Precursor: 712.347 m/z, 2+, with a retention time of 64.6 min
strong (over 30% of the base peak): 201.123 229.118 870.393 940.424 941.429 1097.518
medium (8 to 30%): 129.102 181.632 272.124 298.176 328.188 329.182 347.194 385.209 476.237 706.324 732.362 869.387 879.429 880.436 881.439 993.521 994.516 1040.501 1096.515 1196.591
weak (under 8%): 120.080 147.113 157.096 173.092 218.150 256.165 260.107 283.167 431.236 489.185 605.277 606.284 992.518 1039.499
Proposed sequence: DLVGVAYTEEEAK
Certainty: 99%
Next best: none
Modifications: none
Calculated monoisotopic mass: 1422.6878 Da
Intensity explained: 53%
Precursor neutral mass: 1422.679 Da
Assignments: 201.123 is a2; 229.118 is b2; 940.424 is y8; 1096.515 is y10; 385.209 is b4; 869.387 is y7; 706.324 is y6; 476.237 is y4; 328.188 is b3; 329.182 is y3-H2O; 129.102 is y1-H2O; 347.194 is y3; 218.150 is y2; 157.096 is int VG; 147.113 is y1; 605.277 is y5; 489.185 is int TEEE; 1039.499 is y9; 256.165 is int VGV
Likely also present: GNMQLFSVDQQR/2 at m/z 711.84, with 431.236 is y3; 732.362 is y6; 879.429 is y7; 992.518 is y8

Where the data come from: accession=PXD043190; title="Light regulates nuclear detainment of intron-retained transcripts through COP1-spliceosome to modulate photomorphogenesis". Origin (species): Arabidopsis thaliana. Sample conditions: genotype: DCS3 overexpression (HA tag); treatment: immunoprecipitation bait DCS3 (HA tag). Proteolysis: trypsin. The instrument was Orbitrap Fusion, and the fragmentation method was HCD.